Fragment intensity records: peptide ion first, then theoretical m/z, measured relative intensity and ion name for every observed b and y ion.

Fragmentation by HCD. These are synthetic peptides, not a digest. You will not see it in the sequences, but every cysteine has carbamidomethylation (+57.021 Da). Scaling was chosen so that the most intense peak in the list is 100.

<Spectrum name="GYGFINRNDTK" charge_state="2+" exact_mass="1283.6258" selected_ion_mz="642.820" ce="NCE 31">
<peak_mz>147.113 221.092 248.160 278.114 504.267 532.778 614.309 633.331 747.374 860.458 1037.480 1064.548 1138.528</peak_mz>
<intensity>60 17 83 23 13 33 13 20 37 30 100 37 20</intensity>
<annotation>"y1" "b2" "y2" "b3" "y8++" "y9++" "y10++" "y5" "y6" "y7" "b9" "y9" "b10"</annotation>
</Spectrum>

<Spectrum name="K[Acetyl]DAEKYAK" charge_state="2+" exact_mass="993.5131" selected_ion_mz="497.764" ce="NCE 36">
<peak_mz>147.113 218.150 286.140 357.177 381.213 486.219 509.308 638.351 709.388 824.415 848.415</peak_mz>
<intensity>100 41 64 54 61 26 44 14 64 87 13</intensity>
<annotation>"y1" "y2" "b2" "b3" "y3" "b4" "y4" "y5" "y6" "y7" "b7"</annotation>
</Spectrum>

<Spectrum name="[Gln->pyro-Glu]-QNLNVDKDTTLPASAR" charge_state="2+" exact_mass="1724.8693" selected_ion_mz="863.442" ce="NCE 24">
<peak_mz>175.119 246.156 333.188 339.166 453.209 501.278 530.293 552.278 587.807 614.362 637.341 667.305 694.362 715.410 750.904 816.457 910.427 931.484 1011.474 1059.579 1174.606 1225.606 1273.675</peak_mz>
<intensity>10 7 8 12 32 100 17 45 5 16 13 8 23 15 10 33 25 47 4 24 51 14 9</intensity>
<annotation>"y1" "y2" "y3" "b3" "b4" "y5" "y10++" "b5" "y11++" "y6" "y12++" "b6" "y13++" "y7" "y14++" "y8" "b8" "y9" "b9" "y10" "y11" "b11" "y12"</annotation>
</Spectrum>